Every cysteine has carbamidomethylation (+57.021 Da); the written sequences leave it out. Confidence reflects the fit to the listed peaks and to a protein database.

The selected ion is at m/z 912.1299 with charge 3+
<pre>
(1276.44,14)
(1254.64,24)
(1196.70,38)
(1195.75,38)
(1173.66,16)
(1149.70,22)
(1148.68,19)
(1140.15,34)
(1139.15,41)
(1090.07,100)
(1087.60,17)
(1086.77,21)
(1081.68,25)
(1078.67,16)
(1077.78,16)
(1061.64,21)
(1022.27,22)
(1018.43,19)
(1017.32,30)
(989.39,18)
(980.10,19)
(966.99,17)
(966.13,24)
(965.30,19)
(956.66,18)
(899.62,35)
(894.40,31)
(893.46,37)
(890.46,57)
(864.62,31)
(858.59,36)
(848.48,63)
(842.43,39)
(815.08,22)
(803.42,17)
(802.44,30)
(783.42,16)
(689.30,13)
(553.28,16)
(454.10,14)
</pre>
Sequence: no peptide assigned

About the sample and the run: The biological material was derived from Homo sapiens. Digestion: trypsin. The experiment used LTQ Orbitrap Velos as its mass spectrometer. Fragments were measured at unit resolution, so match them within 0.5 m/z.